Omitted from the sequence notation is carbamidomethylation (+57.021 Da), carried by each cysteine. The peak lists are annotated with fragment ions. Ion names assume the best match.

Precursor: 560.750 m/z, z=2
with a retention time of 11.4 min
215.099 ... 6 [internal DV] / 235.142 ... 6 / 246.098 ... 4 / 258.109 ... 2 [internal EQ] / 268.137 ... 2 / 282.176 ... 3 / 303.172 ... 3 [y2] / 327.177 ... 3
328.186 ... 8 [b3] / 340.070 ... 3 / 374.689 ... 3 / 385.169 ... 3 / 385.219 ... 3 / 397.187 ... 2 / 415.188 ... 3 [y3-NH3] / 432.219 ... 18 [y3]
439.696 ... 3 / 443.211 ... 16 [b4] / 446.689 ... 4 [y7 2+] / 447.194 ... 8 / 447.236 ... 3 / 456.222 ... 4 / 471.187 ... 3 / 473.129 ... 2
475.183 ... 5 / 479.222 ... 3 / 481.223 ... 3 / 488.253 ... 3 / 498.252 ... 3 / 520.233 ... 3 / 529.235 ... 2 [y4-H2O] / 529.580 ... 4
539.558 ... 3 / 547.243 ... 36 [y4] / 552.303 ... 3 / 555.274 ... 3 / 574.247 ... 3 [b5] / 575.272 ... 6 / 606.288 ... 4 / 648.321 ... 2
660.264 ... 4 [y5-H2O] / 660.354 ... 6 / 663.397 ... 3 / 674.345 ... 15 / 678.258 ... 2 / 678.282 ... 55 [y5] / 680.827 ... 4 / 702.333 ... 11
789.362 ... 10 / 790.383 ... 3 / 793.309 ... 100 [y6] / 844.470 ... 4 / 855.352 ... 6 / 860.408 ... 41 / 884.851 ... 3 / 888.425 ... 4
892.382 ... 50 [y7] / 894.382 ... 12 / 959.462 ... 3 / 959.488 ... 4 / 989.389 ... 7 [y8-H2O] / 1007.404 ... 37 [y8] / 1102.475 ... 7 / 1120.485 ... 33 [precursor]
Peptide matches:
- LDVDMDEQR (99%)
Monoisotopic mass: 1119.4866 Da
Intensity explained: 62%
Bond coverage: 7 of 8
From protein: ATP-dependent (S)-NAD(P)H-hydrate dehydratase (NNR2, P36059)
Protein positions: 95-103
Protein's organism: Saccharomyces cerevisiae
Order not shown by the fragments: Q8-R9

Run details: The origin of the sample is Saccharomyces cerevisiae. Recorded for this sample: strain: BY4741; material: isolated vacuoles; genotype: vps35 deletion; time: stationary phase. Peptides were generated by digestion with trypsin. MS used: timsTOF Pro.